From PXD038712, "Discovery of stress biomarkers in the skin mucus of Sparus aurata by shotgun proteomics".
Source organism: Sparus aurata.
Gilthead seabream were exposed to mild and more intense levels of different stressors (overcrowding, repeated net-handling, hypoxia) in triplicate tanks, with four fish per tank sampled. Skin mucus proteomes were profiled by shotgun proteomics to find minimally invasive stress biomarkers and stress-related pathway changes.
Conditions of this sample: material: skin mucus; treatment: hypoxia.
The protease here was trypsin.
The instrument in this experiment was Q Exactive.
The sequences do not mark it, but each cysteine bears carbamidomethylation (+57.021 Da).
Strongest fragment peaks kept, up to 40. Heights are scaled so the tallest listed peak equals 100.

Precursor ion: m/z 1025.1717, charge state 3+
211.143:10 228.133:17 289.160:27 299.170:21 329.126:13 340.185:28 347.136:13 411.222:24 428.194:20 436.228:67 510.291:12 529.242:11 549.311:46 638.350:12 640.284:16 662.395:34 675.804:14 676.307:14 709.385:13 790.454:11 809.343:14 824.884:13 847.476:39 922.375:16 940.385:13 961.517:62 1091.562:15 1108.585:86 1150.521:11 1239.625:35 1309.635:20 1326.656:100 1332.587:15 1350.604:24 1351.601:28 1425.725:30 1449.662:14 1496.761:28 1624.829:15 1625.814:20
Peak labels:
y2: 289.160
y3: 436.228
y4: 549.311
y5: 662.395
y6: 790.454
y7: 847.476
y8: 961.517
y9: 1108.585
y10: 1239.625
y11: 1326.656
y12: 1425.725
y13: 1496.761
y14: 1624.829
b4: 347.136
b8: 809.343
b9: 940.385
b11: 1150.521
b13: 1350.604
b14: 1449.662
y9-17: 1091.562
y11-17: 1309.635
b4-18: 329.126
b5-18: 428.194
b6-18: 529.242
b7-18: 676.307
b9-18: 922.375
b13-18: 1332.587
int(PL): 211.143
int(VQ): 228.133
int(AVQ): 299.170
int(PLE): 340.185
int(PLEA): 411.222
int(PLEAV): 510.291
int(PLEAVQ): 638.350
b13 isotope: 1351.601
Best hit: GMGTVTFDMPLEAVQAVSMFNGQLLFNR
Confidence: near certain
PTMs: none
Chemical formula: C136H213N35O40S3
Share of listed intensity explained: 93%
Bond coverage: 18 of 27
Observed mass: 3072.493 Da
Residues the ladder does not order: G1-T4, V5-D8, P10-L11, E12-A13, N27-R28